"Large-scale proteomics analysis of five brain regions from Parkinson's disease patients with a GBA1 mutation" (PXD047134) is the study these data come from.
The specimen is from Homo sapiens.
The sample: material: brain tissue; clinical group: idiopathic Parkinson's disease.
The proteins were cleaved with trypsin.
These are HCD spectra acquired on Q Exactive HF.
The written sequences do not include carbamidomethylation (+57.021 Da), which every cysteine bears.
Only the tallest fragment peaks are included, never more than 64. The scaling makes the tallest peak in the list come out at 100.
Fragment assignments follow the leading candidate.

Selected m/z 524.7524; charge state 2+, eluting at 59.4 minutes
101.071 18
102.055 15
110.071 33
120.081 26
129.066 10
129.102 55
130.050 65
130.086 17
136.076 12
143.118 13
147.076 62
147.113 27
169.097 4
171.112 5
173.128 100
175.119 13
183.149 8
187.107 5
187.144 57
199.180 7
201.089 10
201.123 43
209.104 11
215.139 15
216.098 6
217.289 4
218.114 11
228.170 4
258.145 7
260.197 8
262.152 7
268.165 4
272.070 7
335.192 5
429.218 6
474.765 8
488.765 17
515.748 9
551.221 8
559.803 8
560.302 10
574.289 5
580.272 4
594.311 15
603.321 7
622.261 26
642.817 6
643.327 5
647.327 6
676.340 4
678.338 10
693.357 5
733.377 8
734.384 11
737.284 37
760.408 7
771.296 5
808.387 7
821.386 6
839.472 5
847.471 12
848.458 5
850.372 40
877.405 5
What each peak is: a1+ at 101.071, E immonium at 102.055, y1-H2O+ at 129.102, y1-NH3+ at 130.086, y1+ at 147.113, y2+ at 260.197, b2-NH3+ at 272.070, precursor-H2O++ at 515.748, y5+ at 647.327, y6+ at 760.408, b6-H2O+ at 771.296
Top hit: QCLEEELK
Match confidence: good, 90%
Calculated monoisotopic mass: 1047.4907 Da
Precursor error: -0.4 ppm
Cleavages seen: 4 of 7
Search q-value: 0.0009
Precursor neutral mass: 1047.490 Da
Order not shown by the fragments: Q1-C2
Likely co-fragmented peptide: SLLDACESR [z=2] - y1+ at 175.119, b2+ at 201.123, y2+ at 262.152, y4+ at 551.221, y5+ at 622.261, y6+ at 737.284, y7+ at 850.372